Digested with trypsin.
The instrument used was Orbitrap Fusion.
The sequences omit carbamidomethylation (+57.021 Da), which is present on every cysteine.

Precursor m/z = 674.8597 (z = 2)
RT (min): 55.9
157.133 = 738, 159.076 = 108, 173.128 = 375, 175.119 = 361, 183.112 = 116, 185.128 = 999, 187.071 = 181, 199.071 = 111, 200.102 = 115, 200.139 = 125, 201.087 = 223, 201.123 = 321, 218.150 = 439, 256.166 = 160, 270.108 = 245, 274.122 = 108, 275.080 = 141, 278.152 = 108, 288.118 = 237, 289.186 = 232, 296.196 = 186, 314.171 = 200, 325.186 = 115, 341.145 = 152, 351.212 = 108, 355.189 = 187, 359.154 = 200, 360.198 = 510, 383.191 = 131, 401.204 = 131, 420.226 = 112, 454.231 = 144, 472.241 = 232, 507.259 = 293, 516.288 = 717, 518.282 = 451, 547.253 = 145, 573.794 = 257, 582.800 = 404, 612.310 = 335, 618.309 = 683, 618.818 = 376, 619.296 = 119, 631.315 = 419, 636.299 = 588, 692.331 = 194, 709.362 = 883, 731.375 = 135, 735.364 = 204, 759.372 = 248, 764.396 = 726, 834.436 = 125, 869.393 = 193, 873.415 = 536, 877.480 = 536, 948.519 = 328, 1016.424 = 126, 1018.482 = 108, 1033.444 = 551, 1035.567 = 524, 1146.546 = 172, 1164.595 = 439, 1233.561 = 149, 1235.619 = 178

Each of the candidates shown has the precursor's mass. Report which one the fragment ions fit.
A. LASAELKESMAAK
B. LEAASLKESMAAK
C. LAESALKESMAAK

The answer is C, LAESALKESMAAK. Ion types: b and y; matched: 13 for A, 13 for B and 16 for C.

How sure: 99%
Marked peaks:
- 218.150: y2
- 289.186: y3
- 420.226: y4
- 507.259: y5
- 636.299: y6
- 764.396: y7
- 877.480: y8
- 948.519: y9
- 518.282: y10^2+
- 1164.595: y11
- 582.800: y11^2+
- 1235.619: y12
- 185.128: b2
- 314.171: b3
- 401.204: b4
- 472.241: b5
- 200.139: y2-18
- 201.123: y2-17
- 573.794: y11-18^2+
- 383.191: b4-18
- 454.231: b5-18
- 157.133: a2
- 159.076: int SA
- 201.087: int AE
- 270.108: int AES-18
- 274.122: int MAA
- 288.118: int AES
- 359.154: int AESA
Apparently also in the isolation window: ISICNQDGVGGAR, charge 2, m/z 673.83; its peaks: y1 175.119, y4 360.198, y6 516.288, y7 631.315, y8 759.372, y9 873.415, y10 1033.444, y12 1233.561